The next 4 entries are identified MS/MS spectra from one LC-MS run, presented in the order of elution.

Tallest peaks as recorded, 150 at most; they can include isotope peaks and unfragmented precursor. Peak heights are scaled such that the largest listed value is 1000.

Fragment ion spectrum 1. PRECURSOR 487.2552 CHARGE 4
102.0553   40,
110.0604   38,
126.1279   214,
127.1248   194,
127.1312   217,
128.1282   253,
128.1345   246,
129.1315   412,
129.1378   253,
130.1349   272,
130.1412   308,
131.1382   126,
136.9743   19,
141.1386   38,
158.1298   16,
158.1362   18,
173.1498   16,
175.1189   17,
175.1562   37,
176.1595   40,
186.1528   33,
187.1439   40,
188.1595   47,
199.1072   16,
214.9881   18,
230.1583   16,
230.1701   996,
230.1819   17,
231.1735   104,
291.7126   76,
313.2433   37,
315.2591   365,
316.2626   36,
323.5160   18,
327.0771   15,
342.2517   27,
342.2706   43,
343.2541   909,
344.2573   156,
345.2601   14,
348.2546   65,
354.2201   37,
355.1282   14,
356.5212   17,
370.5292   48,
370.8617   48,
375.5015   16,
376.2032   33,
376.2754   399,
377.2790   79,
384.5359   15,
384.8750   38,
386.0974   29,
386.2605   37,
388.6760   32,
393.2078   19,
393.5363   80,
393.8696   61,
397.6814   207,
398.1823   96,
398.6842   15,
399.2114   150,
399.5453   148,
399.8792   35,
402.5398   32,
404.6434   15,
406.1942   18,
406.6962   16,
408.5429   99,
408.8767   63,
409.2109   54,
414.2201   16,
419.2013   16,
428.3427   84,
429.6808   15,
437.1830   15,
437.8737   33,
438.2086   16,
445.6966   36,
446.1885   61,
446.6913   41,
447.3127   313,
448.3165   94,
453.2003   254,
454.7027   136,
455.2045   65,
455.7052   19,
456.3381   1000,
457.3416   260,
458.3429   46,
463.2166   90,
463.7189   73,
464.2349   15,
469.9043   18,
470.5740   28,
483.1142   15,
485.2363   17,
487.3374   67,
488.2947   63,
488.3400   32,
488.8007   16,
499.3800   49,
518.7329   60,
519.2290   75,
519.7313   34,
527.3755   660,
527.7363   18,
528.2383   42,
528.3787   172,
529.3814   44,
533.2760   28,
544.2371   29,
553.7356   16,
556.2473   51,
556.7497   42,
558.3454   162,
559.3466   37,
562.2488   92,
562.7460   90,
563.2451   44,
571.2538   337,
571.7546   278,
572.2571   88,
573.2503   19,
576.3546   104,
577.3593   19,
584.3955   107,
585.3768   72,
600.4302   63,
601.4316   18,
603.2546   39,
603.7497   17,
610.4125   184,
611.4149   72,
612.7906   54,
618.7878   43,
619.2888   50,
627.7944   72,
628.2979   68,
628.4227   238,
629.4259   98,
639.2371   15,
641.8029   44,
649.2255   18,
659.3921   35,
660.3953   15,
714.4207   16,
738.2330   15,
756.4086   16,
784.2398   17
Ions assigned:
m/z 102.0553: imm E
m/z 126.1279: tag reporter
m/z 127.1248: tag reporter
m/z 127.1312: tag reporter
m/z 128.1282: tag reporter
m/z 128.1345: tag reporter
m/z 129.1315: tag reporter
m/z 129.1378: tag reporter
m/z 130.1349: tag reporter
m/z 130.1412: tag reporter
m/z 131.1382: tag reporter
m/z 230.1701: cleaved tag
m/z 231.1735: cleaved tag isotope
m/z 315.2591: a1
m/z 316.2626: a1 isotope
m/z 343.2541: b1
m/z 344.2573: b1 isotope
m/z 345.2601: b1 2nd isotope
m/z 376.2754: y1
m/z 377.2790: y1 isotope
m/z 428.3427: a2
m/z 429.6808: y5-NH3 2+
m/z 447.3127: y2
m/z 448.3165: y2 isotope
m/z 456.3381: b2
m/z 457.3416: b2 isotope
m/z 458.3429: b2 2nd isotope
m/z 499.3800: a3
m/z 527.3755: b3
m/z 528.3787: b3 isotope
m/z 529.3814: b3 2nd isotope
m/z 571.2538: y8-CH4SO 2+
m/z 571.7546: y8-CH4SO 2+ isotope
m/z 572.2571: y8-CH4SO 2+ 2nd isotope
m/z 600.4302: a4
m/z 601.4316: a4 isotope
m/z 603.2546: y8 2+
m/z 610.4125: b4-H2O
m/z 611.4149: b4-H2O isotope
m/z 628.4227: b4
m/z 629.4259: b4 isotope
Leading candidate: [TMT6plex]-ILATLSENNM[Oxidation]EAK[TMT6plex] with a calcium ion in place of two protons (+37.947 Da) (unlocalised) [fairly high, 90%]

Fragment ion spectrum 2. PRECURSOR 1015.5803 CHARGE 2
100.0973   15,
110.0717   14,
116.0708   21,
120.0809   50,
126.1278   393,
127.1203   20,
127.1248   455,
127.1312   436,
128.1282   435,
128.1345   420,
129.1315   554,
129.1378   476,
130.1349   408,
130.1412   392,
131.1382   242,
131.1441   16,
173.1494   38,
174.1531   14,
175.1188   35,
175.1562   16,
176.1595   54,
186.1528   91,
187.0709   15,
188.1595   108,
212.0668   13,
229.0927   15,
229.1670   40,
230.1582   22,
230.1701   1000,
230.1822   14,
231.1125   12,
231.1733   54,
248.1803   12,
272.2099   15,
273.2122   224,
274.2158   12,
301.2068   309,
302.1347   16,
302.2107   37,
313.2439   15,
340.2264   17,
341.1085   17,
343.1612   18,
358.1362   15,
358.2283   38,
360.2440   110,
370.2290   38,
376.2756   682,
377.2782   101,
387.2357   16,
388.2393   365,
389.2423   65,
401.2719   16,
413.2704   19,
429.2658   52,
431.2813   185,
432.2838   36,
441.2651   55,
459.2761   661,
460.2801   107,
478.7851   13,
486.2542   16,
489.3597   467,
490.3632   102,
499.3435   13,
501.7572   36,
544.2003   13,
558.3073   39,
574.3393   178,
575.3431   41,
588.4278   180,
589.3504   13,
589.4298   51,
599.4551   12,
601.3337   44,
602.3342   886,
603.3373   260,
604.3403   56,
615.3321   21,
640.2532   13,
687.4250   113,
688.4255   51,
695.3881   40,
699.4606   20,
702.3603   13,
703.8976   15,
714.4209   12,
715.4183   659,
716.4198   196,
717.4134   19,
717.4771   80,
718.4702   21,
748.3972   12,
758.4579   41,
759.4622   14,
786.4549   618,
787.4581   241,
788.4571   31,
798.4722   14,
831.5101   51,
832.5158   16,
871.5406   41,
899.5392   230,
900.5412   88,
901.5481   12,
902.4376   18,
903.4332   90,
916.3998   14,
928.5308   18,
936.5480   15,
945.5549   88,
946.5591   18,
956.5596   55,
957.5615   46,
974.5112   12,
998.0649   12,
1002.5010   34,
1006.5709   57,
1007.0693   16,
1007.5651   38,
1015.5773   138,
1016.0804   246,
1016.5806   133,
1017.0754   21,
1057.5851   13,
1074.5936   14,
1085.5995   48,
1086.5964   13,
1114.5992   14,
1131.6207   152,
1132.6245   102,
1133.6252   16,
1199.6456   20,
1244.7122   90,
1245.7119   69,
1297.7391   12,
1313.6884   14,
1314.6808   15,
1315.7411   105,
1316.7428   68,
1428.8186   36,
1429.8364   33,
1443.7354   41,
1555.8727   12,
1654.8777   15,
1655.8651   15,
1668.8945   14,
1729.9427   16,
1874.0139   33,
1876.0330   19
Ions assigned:
m/z 126.1278: tag reporter
m/z 127.1203: tag reporter
m/z 127.1248: tag reporter
m/z 127.1312: tag reporter
m/z 128.1282: tag reporter
m/z 128.1345: tag reporter
m/z 129.1315: tag reporter
m/z 129.1378: tag reporter
m/z 130.1349: tag reporter
m/z 130.1412: tag reporter
m/z 131.1382: tag reporter
m/z 131.1441: tag reporter
m/z 187.0709: internal GE
m/z 229.0927: internal NN
m/z 230.1701: cleaved tag
m/z 231.1733: cleaved tag isotope
m/z 273.2122: a1
m/z 274.2158: a1 isotope
m/z 301.2068: b1
m/z 302.1347: internal SAE[Methyl]
m/z 302.2107: b1 isotope
m/z 343.1612: internal NEV
m/z 358.1362: internal ENN
m/z 360.2440: a2
m/z 370.2290: b2-H2O
m/z 376.2756: y1
m/z 377.2782: y1 isotope
m/z 388.2393: b2
m/z 389.2423: b2 isotope
m/z 431.2813: a3
m/z 432.2838: a3 isotope
m/z 441.2651: b3-H2O
m/z 459.2761: b3
m/z 460.2801: b3 isotope
m/z 489.3597: y2
m/z 490.3632: y2 isotope
m/z 574.3393: a4
m/z 575.3431: a4 isotope
m/z 588.4278: y3
m/z 589.4298: y3 isotope
m/z 602.3342: b4
m/z 603.3373: b4 isotope
m/z 604.3403: b4 2nd isotope
m/z 687.4250: a5
m/z 688.4255: a5 isotope
m/z 699.4606: y4-H2O
m/z 715.4183: b5
m/z 716.4198: b5 isotope
m/z 717.4771: y4
m/z 758.4579: a6
m/z 759.4622: a6 isotope
m/z 786.4549: b6
m/z 787.4581: b6 isotope
m/z 788.4571: b6 2nd isotope
m/z 831.5101: y5
m/z 832.5158: y5 isotope
m/z 871.5406: a7
m/z 899.5392: b7
m/z 900.5412: b7 isotope
m/z 901.5481: b7 2nd isotope
m/z 928.5308: y6-NH3
m/z 945.5549: y6
m/z 946.5591: y6 isotope
m/z 956.5596: b8
m/z 957.5615: b8 isotope
m/z 1006.5709: precursor-H2O 2+
m/z 1007.0693: precursor-H2O 2+ isotope
m/z 1015.5773: precursor 2+
m/z 1016.0804: precursor 2+ isotope
m/z 1016.5806: precursor 2+ 2nd isotope
m/z 1017.0754: precursor 2+ 3rd isotope
m/z 1074.5936: y7
m/z 1085.5995: b9
m/z 1086.5964: b9 isotope
m/z 1114.5992: y8-NH3
m/z 1131.6207: y8
m/z 1132.6245: y8 isotope
m/z 1133.6252: y8 2nd isotope
m/z 1199.6456: b10
m/z 1244.7122: y9
m/z 1245.7119: y9 isotope
m/z 1297.7391: y10-H2O
m/z 1313.6884: b11
m/z 1314.6808: b11 isotope
m/z 1315.7411: y10
m/z 1316.7428: y10 isotope
m/z 1428.8186: y11
m/z 1654.8777: b14
m/z 1729.9427: y14
Leading candidate: [TMT6plex]-ASAE[Methyl]LALGENNEVLK[TMT6plex] [fairly high, 90%]

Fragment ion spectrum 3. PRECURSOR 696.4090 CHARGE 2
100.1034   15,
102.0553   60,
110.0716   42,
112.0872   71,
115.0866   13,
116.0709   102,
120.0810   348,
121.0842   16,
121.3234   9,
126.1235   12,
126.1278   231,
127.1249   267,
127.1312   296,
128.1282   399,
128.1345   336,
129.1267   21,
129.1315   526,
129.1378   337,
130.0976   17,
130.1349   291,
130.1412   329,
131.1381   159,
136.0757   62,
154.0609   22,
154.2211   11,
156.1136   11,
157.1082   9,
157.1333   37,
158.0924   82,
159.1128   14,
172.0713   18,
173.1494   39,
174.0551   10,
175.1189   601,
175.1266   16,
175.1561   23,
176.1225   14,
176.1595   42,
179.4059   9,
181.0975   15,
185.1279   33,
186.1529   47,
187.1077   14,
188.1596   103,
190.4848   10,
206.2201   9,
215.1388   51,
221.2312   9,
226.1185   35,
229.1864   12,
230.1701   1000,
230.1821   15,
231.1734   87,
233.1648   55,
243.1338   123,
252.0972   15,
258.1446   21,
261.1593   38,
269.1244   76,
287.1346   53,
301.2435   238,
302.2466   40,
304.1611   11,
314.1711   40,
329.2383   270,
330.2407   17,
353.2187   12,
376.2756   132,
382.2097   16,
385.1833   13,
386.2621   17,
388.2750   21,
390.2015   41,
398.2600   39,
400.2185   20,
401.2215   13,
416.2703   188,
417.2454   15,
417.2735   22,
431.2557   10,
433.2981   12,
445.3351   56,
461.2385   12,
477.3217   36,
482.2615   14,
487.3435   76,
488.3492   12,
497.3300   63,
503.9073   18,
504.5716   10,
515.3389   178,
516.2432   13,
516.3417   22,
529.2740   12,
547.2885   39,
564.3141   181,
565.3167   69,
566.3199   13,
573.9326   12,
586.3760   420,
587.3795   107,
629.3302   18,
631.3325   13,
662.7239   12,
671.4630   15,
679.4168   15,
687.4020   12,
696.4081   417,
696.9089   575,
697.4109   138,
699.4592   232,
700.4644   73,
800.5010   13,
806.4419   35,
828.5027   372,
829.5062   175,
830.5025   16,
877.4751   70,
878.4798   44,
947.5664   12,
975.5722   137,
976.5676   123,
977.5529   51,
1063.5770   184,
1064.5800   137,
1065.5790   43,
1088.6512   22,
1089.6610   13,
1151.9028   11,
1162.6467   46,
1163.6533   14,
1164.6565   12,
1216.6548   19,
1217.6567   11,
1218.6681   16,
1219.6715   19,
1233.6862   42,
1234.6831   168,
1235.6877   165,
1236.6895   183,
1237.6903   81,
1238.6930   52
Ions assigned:
m/z 102.0553: imm E
m/z 112.0872: imm R-NH3
m/z 120.0810: imm F
m/z 121.0842: imm F isotope
m/z 126.1235: tag reporter
m/z 126.1278: tag reporter
m/z 127.1249: tag reporter
m/z 127.1312: tag reporter
m/z 128.1282: tag reporter
m/z 128.1345: tag reporter
m/z 129.1267: tag reporter
m/z 129.1315: tag reporter
m/z 129.1378: tag reporter
m/z 130.1349: tag reporter
m/z 130.1412: tag reporter
m/z 131.1381: tag reporter
m/z 157.1082: y1-H2O
m/z 157.1333: internal AL-CO
m/z 158.0924: y1-NH3
m/z 159.1128: internal SV-CO
m/z 175.1189: y1
m/z 176.1225: y1 isotope
m/z 185.1279: internal AL
m/z 187.1077: internal SV
m/z 215.1388: internal LE-CO
m/z 230.1701: cleaved tag
m/z 231.1734: cleaved tag isotope
m/z 233.1648: internal FL-CO
m/z 243.1338: internal LE
m/z 258.1446: internal SVA
m/z 261.1593: internal FL
m/z 287.1346: y2-NH3
m/z 301.2435: a1
m/z 302.2466: a1 isotope
m/z 304.1611: y2
m/z 314.1711: internal ALE
m/z 329.2383: b1
m/z 330.2407: b1 isotope
m/z 388.2750: a2
m/z 390.2015: internal LEF
m/z 398.2600: b2-H2O
m/z 400.2185: y3-NH3
m/z 416.2703: b2
m/z 417.2454: y3
m/z 417.2735: b2 isotope
m/z 461.2385: internal ALEF
m/z 487.3435: a3
m/z 488.3492: a3 isotope
m/z 497.3300: b3-H2O
m/z 515.3389: b3
m/z 516.3417: b3 isotope
m/z 547.2885: y4-NH3
m/z 564.3141: y4
m/z 565.3167: y4 isotope
m/z 566.3199: y4 2nd isotope
m/z 586.3760: b4
m/z 587.3795: b4 isotope
m/z 671.4630: a5
m/z 687.4020: precursor-H2O 2+
m/z 696.4081: precursor 2+
m/z 696.9089: precursor 2+ isotope
m/z 697.4109: precursor 2+ 2nd isotope
m/z 699.4592: b5
m/z 700.4644: b5 isotope
m/z 806.4419: y6
m/z 828.5027: b6
m/z 829.5062: b6 isotope
m/z 830.5025: b6 2nd isotope
m/z 877.4751: y7
m/z 878.4798: y7 isotope
m/z 975.5722: b7
m/z 976.5676: b7 isotope
m/z 1063.5770: y9
m/z 1064.5800: y9 isotope
m/z 1065.5790: y9 2nd isotope
m/z 1088.6512: b8
m/z 1089.6610: b8 isotope
Leading candidate: [TMT6plex]-VSVALEFLER [high, 99%]

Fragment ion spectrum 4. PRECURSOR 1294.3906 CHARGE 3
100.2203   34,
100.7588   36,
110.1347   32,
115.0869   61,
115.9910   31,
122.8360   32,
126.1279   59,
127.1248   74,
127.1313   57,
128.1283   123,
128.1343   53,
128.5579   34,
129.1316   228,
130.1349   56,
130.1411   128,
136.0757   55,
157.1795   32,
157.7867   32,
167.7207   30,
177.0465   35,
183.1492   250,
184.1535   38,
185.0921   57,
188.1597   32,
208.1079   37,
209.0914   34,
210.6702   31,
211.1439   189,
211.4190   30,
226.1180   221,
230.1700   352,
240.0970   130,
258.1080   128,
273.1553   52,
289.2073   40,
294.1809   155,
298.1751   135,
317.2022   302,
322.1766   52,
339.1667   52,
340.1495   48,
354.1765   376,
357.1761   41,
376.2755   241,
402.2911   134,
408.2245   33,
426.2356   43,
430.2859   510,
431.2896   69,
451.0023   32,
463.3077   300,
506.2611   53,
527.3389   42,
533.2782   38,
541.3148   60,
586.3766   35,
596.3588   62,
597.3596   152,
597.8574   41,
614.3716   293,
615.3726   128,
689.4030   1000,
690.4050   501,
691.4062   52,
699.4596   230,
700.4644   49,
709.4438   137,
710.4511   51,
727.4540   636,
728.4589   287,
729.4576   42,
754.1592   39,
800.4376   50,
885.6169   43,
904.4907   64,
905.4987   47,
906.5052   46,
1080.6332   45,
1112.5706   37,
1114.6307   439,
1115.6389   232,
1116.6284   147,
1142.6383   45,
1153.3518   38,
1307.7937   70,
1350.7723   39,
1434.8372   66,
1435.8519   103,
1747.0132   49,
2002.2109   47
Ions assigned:
m/z 126.1279: tag reporter
m/z 127.1248: tag reporter
m/z 127.1313: tag reporter
m/z 128.1283: tag reporter
m/z 128.1343: tag reporter
m/z 129.1316: tag reporter
m/z 130.1349: tag reporter
m/z 130.1411: tag reporter
m/z 136.0757: imm Y
m/z 183.1492: internal LP-CO
m/z 184.1535: internal LP-CO isotope
m/z 185.0921: internal PS
m/z 211.1439: internal LP
m/z 226.1180: internal PQ
m/z 230.1700: cleaved tag
m/z 240.0970: internal QE-H2O
m/z 258.1080: internal QE
m/z 289.2073: a1
m/z 298.1751: internal LPS
m/z 317.2022: b1
m/z 339.1667: internal VQE-H2O
m/z 354.1765: internal PQQ
m/z 357.1761: internal VQE
m/z 376.2755: y1
m/z 402.2911: a2
m/z 426.2356: internal SLPQ
m/z 430.2859: b2
m/z 431.2896: b2 isotope
m/z 463.3077: y2
m/z 527.3389: b3
m/z 586.3766: a4
m/z 596.3588: b4-H2O
m/z 597.3596: b4-H2O isotope
m/z 614.3716: b4
m/z 615.3726: b4 isotope
m/z 689.4030: y4
m/z 690.4050: y4 isotope
m/z 691.4062: y4 2nd isotope
m/z 699.4596: a5
m/z 700.4644: a5 isotope
m/z 709.4438: b5-H2O
m/z 710.4511: b5-H2O isotope
m/z 727.4540: b5
m/z 728.4589: b5 isotope
m/z 729.4576: b5 2nd isotope
m/z 800.4376: y5-NH3
m/z 904.4907: y6
m/z 905.4987: y6 isotope
m/z 906.5052: y6 2nd isotope
m/z 1080.6332: b8
m/z 1114.6307: y8
m/z 1115.6389: y8 isotope
Leading candidate: [TMT6plex]-SLPSLPQQLIQPLTTYVSGGVQEVPLSQPESK[TMT6plex] via the M+2 peak [fairly high, 85%]

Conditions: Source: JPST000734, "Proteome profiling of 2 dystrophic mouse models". The origin of the sample is Mus musculus. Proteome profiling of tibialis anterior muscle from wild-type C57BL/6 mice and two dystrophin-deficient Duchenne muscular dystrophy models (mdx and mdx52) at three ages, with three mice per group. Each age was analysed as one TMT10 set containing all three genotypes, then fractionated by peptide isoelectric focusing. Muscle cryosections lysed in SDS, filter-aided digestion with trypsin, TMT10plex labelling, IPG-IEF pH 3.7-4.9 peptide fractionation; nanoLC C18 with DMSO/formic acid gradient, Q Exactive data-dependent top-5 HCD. Conditions of this sample: strain: C57BL/6 background; material: tibialis anterior muscle; health: mixed: healthy and Duchenne muscular dystrophy models; multiplexed genotypes: wild type, mdx, mdx52 (3 mice each); fraction: IEF fraction 56. Proteolysis was carried out with trypsin. Acquisition details: instrument Q Exactive, fragmentation HCD.